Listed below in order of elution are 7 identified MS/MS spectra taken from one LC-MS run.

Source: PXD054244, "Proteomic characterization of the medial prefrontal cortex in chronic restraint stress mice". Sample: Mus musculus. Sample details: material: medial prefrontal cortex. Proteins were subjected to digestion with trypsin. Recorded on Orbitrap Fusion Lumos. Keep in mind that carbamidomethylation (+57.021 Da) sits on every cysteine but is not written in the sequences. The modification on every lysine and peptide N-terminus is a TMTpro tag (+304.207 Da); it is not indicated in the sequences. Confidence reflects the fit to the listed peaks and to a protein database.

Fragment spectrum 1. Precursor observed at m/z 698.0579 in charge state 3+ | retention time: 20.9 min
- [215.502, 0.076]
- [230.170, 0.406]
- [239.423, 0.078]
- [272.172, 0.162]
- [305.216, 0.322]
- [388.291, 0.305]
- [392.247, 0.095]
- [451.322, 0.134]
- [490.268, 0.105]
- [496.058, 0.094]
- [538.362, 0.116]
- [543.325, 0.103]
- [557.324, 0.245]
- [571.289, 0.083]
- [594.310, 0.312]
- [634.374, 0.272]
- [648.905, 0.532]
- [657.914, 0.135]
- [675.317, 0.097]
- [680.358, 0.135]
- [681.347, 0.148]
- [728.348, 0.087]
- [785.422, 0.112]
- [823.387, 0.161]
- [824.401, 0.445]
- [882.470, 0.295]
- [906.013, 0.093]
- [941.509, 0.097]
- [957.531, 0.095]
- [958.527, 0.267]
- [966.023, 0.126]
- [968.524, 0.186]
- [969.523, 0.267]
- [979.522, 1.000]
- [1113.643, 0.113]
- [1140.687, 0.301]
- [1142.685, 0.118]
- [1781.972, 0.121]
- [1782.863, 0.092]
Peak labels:
tag ion: 305.216
b1: 392.247
y1: 451.322
y6^2+: 490.268
y2: 538.362
b5^2+: 557.324
b3: 594.310
b4: 681.347
y4: 785.422
y5: 882.470
y6: 979.522
b5: 1113.643
Candidates, best first:
1. SSDSKPPSCSK | secure, 99%
Modified residues: only the fixed ones
Molecular formula: C70[13C]21H153N17[15N]6O29S
Precursor mass error: +3.2 ppm

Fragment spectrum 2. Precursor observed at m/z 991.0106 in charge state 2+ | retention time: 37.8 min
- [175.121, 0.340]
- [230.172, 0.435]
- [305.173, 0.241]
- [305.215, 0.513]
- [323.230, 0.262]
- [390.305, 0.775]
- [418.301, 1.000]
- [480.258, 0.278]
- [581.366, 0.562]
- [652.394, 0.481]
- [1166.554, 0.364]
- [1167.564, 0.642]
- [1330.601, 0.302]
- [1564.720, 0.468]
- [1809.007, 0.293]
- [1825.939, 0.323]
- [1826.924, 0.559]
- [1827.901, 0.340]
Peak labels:
y1: 175.121
tag ion: 305.215
a1: 390.305
b1: 418.301
y4: 480.258
b2: 581.366
b3: 652.394
y11: 1166.554
Candidates, best first:
1. IYAYPSNTASETGFR | probable, 90%
Modified residues: only the fixed ones
Molecular formula: C83[13C]7H134N20[15N]2O28
Precursor mass error: +7.7 ppm

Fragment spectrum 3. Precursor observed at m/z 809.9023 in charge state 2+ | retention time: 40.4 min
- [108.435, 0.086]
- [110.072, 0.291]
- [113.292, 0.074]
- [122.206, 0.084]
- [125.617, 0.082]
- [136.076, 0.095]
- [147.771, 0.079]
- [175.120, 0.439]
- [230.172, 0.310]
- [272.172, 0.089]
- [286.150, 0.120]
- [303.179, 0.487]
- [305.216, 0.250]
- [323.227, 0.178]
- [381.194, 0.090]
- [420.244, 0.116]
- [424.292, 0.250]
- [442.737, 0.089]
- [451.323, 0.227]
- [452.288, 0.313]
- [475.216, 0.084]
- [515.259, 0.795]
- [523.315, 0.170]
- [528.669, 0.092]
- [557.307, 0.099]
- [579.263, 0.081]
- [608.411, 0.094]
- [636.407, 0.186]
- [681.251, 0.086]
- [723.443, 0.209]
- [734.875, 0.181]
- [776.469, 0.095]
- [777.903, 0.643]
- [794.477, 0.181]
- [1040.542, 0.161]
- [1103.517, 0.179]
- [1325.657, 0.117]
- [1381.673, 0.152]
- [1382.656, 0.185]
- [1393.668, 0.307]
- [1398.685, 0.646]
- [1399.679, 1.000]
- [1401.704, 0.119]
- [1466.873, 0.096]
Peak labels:
y1: 175.120
y2-NH3: 286.150
y2: 303.179
tag ion: 305.216
a1: 424.292
b1: 452.288
y4-CH4SO: 515.259
b2: 523.315
y4: 579.263
a3: 608.411
b3: 636.407
b4: 723.443
b5-H2O: 776.469
parent-CH4SO^2+: 777.903
b5: 794.477
b7: 1040.542
y10-CH4SO: 1103.517
Candidates, best first:
1. FALSAMDM[Oxidation]EQR | secure, 99%
Modified residues: oxidation on M8
Molecular formula: C62[13C]7H112N16[15N]2O22S2
Precursor mass error: +5.2 ppm

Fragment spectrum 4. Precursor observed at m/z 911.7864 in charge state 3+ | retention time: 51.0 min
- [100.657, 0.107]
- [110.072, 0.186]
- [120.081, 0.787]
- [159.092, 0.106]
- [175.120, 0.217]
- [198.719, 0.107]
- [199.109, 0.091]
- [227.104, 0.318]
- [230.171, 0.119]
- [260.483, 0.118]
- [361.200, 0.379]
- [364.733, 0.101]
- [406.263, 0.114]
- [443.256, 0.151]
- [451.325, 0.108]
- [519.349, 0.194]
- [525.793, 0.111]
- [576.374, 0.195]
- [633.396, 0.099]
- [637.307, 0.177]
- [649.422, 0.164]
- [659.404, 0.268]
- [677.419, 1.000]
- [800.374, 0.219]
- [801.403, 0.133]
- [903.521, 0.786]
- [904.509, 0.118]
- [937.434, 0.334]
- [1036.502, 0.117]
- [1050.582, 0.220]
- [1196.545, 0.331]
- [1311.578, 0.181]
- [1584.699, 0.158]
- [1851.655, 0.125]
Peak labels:
imm. H: 110.072
imm. F: 120.081
imm. W: 159.092
y1: 175.120
internal TP: 199.109
internal PE: 227.104
y2: 361.200
b1: 406.263
b2: 519.349
b3: 576.374
y4: 637.307
a4: 649.422
b4-H2O: 659.404
b4: 677.419
y5: 800.374
b6: 903.521
y6: 937.434
y7: 1036.502
b7: 1050.582
y8: 1196.545
y9: 1311.578
y12: 1584.699
Candidates, best first:
1. TLGTPEFVTATDCVHYFEWR | secure, 99%
Modified residues: only the fixed ones
Molecular formula: C119[13C]7H182N28[15N]2O36S
Precursor mass error: +5.3 ppm

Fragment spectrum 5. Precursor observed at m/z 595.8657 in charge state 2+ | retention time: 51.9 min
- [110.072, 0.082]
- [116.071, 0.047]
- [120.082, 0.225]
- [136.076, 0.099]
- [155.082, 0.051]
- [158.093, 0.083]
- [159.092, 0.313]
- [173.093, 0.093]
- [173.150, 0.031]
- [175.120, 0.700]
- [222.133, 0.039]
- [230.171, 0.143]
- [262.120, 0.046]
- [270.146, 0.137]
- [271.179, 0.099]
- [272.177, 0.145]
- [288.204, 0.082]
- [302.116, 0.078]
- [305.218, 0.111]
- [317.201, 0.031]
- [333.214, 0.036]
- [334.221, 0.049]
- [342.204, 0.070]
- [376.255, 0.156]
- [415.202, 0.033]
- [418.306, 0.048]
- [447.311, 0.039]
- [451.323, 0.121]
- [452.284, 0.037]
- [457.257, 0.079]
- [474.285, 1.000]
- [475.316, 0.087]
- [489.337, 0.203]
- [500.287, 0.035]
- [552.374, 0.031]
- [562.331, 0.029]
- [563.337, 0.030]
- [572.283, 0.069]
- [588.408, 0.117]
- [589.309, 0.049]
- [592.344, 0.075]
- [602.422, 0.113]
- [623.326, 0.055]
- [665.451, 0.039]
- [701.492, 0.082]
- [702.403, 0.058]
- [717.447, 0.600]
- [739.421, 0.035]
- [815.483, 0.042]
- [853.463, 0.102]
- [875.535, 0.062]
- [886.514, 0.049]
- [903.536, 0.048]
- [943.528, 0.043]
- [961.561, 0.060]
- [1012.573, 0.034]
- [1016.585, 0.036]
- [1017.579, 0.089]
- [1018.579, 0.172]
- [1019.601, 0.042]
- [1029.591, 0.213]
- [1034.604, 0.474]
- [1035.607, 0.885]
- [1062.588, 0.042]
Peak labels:
y1-NH3: 158.093
imm. W: 159.092
y1: 175.120
y2-NH3: 271.179
y2: 288.204
internal DW: 302.116
tag ion: 305.218
internal LID: 342.204
b1: 376.255
internal IDW: 415.202
y3-NH3: 457.257
y3: 474.285
b2: 489.337
y4-NH3: 572.283
y4: 589.309
b3: 602.422
y5: 702.403
b4: 717.447
y6: 815.483
a5: 875.535
b5: 903.536
Candidates, best first:
1. ALIDWIR | secure, 99%
Modified residues: only the fixed ones
Molecular formula: C50[13C]7H92N12[15N]2O13
Precursor mass error: +2.1 ppm

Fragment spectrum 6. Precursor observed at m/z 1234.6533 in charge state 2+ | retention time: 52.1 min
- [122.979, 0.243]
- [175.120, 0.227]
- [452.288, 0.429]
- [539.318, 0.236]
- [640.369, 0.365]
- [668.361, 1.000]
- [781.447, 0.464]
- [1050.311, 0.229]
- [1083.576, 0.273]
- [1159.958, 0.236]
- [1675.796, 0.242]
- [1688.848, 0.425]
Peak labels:
y1: 175.120
b1: 452.288
b2: 539.318
a3: 640.369
b3: 668.361
b4: 781.447
y11: 1083.576
Candidates, best first:
1. FSELPTQMFPAGATPAEITR | probable, 90%
Modified residues: only the fixed ones
Molecular formula: C105[13C]7H175N25[15N]2O33S
Precursor mass error: +7.2 ppm

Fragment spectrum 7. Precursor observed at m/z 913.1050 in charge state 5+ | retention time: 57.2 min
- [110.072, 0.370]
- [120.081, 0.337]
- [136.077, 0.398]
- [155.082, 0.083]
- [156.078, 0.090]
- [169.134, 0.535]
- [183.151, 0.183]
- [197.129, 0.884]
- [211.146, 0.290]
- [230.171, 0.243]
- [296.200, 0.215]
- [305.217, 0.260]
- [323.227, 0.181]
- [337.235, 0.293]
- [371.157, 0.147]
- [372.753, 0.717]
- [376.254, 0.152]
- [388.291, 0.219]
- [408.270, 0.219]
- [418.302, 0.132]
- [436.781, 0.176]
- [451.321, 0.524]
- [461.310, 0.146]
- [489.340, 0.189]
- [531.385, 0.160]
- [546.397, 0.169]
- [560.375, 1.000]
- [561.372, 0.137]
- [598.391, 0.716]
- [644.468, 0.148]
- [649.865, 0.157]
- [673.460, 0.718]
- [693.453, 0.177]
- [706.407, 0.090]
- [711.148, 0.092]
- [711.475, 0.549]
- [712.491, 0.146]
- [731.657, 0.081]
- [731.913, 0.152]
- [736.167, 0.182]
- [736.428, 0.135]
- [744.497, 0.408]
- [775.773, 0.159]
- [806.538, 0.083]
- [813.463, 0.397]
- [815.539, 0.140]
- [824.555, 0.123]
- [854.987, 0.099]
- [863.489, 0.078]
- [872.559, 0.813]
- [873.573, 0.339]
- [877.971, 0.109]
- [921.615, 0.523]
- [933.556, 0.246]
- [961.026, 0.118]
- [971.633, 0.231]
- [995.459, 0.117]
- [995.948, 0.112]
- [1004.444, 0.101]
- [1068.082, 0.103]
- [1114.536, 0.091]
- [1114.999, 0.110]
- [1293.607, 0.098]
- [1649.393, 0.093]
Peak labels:
imm. H: 110.072
imm. F: 120.081
imm. Y: 136.077
internal PG: 155.082
internal VP-CO: 169.134
internal PI-CO: 183.151
internal VP: 197.129
internal PI: 211.146
internal VPV: 296.200
tag ion: 305.217
internal PGTD: 371.157
b1: 376.254
y1: 451.321
y5^2+: 461.310
b2: 489.340
b3: 560.375
y2: 598.391
b4: 673.460
y3: 711.475
b5: 744.497
b6: 815.539
y4: 824.555
b7: 872.559
y5: 921.615
b8: 971.633
Candidates, best first:
1. AIAIAAGVPVVPGTDSPISSLHEAHEFSNTYGFPIIFK | probable, 90%
Modified residues: only the fixed ones
Molecular formula: C200[13C]14H328N46[15N]4O59
Precursor mass error: +7.3 ppm